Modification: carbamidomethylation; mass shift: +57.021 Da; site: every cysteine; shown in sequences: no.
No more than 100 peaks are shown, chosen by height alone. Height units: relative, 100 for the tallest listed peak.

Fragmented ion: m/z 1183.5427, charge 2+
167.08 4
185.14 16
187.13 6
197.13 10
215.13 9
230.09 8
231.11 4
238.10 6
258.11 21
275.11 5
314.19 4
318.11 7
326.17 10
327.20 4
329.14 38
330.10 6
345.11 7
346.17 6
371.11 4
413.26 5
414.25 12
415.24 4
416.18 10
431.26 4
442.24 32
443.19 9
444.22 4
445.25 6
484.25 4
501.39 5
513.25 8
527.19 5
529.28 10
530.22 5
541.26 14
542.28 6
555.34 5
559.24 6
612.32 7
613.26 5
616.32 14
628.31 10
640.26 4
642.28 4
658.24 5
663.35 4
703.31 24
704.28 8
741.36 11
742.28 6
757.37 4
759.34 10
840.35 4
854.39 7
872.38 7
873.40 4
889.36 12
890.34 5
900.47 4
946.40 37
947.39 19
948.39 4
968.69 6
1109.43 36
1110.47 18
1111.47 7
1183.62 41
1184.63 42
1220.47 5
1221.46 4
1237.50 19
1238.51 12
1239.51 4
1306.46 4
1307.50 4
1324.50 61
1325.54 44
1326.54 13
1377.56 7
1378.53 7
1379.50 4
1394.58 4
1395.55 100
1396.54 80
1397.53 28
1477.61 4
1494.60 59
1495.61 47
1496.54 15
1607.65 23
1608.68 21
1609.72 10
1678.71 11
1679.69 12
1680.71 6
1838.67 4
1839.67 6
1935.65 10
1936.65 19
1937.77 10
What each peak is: y1 +R[Label:13C(6)15N(4)] = 185.14 | y2 +E = 314.19 | y3 +M = 445.25 | y4 +N = 559.24 | y5 +G = 616.32 | y6 +S = 703.31 | y7 +W = 889.36 | y8 +G = 946.40 | y9 +Y = 1109.43 | y10 +Q = 1237.50 | y11 +S = 1324.50 | y12 +A = 1395.55 | y13 +V = 1494.60 | y14 +L = 1607.65 | y15 +A = 1678.71 | y16 +C = 1838.67 | y17 +P = 1935.65 | b2 +LT = 215.13 | b4 +ES = 431.26 | b7 +PCA = 759.34 | b8 +L = 872.38 | y1-H2O = 167.08 | y4-H2O = 541.26 | y10-NH3 = 1220.47 | y11-H2O = 1306.46 | y11-NH3 = 1307.50 | y12-H2O = 1377.56 | y12-NH3 = 1378.53 | b2-H2O = 197.13 | b3-H2O = 326.17 | b4-H2O = 413.26 | b7-H2O = 741.36 | b8-H2O = 854.39 | a2 = 187.13 | y6 M+1 = 704.28 | b8 M+1 = 873.40 | y7 M+1 = 890.34 | y8 M+1 = 947.39 | y9 M+1 = 1110.47 | y10-NH3 M+1 = 1221.46 | y10 M+1 = 1238.51 | y11 M+1 = 1325.54 | y12-NH3 M+1 = 1379.50 | y12 M+1 = 1396.54 | y13 M+1 = 1495.61 | y14 M+1 = 1608.68 | y15 M+1 = 1679.69
Peptide: LTESPCALVASQYGWSGNMER[Label:13C(6)15N(4)]
Conf.: 0.99
Alternative assignments: none
PTMs: a heavy SILAC label on R21 | Elemental formula: C94[13C]6H154N24[15N]4O34S2 | Theoretical neutral mass: 2365.0706 Da | Bond coverage: 18 of 20 | Protein: Endoplasmin (HSP90B1, P14625) | Protein's organism: Homo sapiens | Precursor neutral mass: 2365.071 Da | Residues whose order the peaks leave open: L1-T2, E3-S4

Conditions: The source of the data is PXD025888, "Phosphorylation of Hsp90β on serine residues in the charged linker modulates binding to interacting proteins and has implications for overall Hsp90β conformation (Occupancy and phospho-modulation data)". Biological source: Homo sapiens. The mass spectrometer used for acquisition was Orbitrap Fusion. MS2 resolution: low (0.5 m/z tolerance).